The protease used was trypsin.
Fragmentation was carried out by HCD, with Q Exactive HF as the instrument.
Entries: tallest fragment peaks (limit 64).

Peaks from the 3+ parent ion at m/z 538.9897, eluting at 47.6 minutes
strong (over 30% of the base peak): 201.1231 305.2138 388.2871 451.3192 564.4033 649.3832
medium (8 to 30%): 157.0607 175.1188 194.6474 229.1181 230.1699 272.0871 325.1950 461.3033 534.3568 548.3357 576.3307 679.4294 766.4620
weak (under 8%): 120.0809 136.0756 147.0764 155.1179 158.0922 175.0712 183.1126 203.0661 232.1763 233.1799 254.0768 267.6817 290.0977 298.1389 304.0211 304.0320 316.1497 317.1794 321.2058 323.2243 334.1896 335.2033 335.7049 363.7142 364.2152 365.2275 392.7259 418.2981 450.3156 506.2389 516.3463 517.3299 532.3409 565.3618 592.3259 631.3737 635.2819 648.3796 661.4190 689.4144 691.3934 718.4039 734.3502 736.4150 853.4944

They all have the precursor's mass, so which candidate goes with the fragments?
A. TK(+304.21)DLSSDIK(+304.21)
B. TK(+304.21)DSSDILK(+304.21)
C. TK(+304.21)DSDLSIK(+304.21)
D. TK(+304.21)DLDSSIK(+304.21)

A. Matched b and y ion counts: 9 for A, 7 for B, 7 for C and 7 for D.

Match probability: 0.99
Explained peaks:
451.3192  y1
649.3832  b3
305.2138  intact tag
201.1231  internal LS
564.4033  y2
548.3357  internal K(+304.21)D
534.3568  b2
325.1950  b3++
766.4620  y4
679.4294  y3
157.0607  internal SS-H2O
229.1181  internal DL
272.0871  internal SSD-H2O
853.4944  y5
290.0977  internal SSD
183.1126  internal LS-H2O
516.3463  b2-H2O
175.0712  internal SS
267.6817  b2++
316.1497  internal DLS
203.0661  internal SD
631.3737  b3-H2O
298.1389  internal DLS-H2O
517.3299  b2-NH3
147.0764  internal SS-CO
661.4190  y3-H2O